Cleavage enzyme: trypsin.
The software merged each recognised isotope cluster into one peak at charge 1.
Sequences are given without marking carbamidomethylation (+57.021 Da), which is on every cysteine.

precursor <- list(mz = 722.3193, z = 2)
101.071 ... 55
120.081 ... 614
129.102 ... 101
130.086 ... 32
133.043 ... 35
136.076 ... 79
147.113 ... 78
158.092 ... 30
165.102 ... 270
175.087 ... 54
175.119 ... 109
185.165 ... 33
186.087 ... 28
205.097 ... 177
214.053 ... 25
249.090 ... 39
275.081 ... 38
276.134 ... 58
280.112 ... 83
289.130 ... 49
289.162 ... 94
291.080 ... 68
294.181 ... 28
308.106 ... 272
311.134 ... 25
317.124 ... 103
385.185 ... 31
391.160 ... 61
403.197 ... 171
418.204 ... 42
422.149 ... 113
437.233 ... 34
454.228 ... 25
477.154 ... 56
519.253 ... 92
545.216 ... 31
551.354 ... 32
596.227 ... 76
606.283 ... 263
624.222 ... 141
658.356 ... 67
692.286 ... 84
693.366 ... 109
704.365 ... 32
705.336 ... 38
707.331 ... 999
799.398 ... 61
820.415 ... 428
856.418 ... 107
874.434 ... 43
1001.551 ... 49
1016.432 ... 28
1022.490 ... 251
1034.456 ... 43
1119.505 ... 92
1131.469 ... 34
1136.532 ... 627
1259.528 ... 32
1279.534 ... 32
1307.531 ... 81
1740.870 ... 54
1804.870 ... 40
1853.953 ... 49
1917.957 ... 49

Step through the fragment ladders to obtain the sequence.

The precursor at m/z 722.3193 with charge 2+ has a neutral mass of 1442.624 Da.

y ladder, starting at 19.018 for water plus a proton, read from the C-terminus:
y1 175.119: +156.101 = R
y2 289.162: +114.043 = N
y3 418.204: +129.042 = E
y4 519.253: +101.049 = T
y5 606.283: +87.030 = S
y6 707.331: +101.048 = T
y7 820.415: +113.084 = L/I
y(n) 1022.490: +202.075 = maybe A + M, or D + S; order not shown
y(n) 1136.532: +114.042 = N
Mass difference, last y ion to MH+: 307.10 = maybe C(+57.02) + F; order not shown

b ions: N-terminus first, starting mass one proton (1.007):
b2 308.106: +307.099 = maybe C(+57.02) + F; order not shown
b3 422.149: +114.043 = N
b(n) 624.222: +202.073 = maybe A + M, or D + S; order not shown

Reading, N- to C-terminus: [gap 307.099]N[gap 202.073]LTSTENR (unresolved stretches are given as masses). Each L may be isoleucine.

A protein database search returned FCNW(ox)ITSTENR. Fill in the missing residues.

FC(cam) accounts for the 307.099 gap (calc. 307.099).
W(ox) accounts for the 202.073 gap (calc. 202.074).
The peptide's calculated mass is 1442.625 Da.

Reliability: 0.90
Peak annotations: imm(F) (120.081) | imm(C(cam)) (133.043) | y1-NH3 (158.092) | y1 (175.119) | int(CN) (275.081) | a2 (280.112) | int(NW(ox)-CO) (289.130) | y2 (289.162) | b2 (308.106) | int(NW(ox)) (317.124) | y3 (418.204) | b3 (422.149) | int(CNW(ox)) (477.154) | y4 (519.253) | a4 (596.227) | y5 (606.283) | b4 (624.222) | y6 (707.331) | y7 (820.415) | y8 (1022.490) | y9-NH3 (1119.505) | y9 (1136.532) | y10-NH3 (1279.534)